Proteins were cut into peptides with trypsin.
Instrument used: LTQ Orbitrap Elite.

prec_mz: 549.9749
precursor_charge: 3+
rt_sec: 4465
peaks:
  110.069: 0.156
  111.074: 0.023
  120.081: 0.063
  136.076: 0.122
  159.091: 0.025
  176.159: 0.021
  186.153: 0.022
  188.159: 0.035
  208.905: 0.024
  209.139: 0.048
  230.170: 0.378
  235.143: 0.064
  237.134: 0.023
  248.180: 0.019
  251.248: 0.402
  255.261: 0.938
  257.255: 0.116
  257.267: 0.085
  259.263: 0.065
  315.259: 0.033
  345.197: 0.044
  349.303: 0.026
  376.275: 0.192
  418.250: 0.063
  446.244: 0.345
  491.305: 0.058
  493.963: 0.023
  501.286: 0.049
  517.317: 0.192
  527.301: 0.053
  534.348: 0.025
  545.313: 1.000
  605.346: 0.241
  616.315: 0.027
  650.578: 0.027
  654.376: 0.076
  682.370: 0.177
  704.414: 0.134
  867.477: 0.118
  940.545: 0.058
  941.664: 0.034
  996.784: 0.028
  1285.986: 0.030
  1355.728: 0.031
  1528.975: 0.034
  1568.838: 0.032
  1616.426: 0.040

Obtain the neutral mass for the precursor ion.
M = (m/z − 1.00728) × 3 = 1646.903 Da.

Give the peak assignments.
ion	m/z
y1	376.275
y2	491.305
y3	605.346
y4	704.414
y5	867.477
b1	345.197
b2	446.244
b3	545.313
b4	682.370
b3-H2O	527.301
a2	418.250
a3	517.317
a4	654.376
int. VH-CO	209.139
int. VH	237.134
immonium Y	136.076
cleaved tag	230.170

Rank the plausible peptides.
(+229.16)-DTVHVYVNDK(+229.16) [almost certain]

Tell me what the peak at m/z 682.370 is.
m/z 682.370 corresponds to b4, i.e. the first 4 residues (DTVH), charge 1+.

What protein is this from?
Galectin (MGAL_10B009328, A0A8B6G7F6), residues 126 to 135.

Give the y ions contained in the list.
y1, y2, y3, y4 and y5.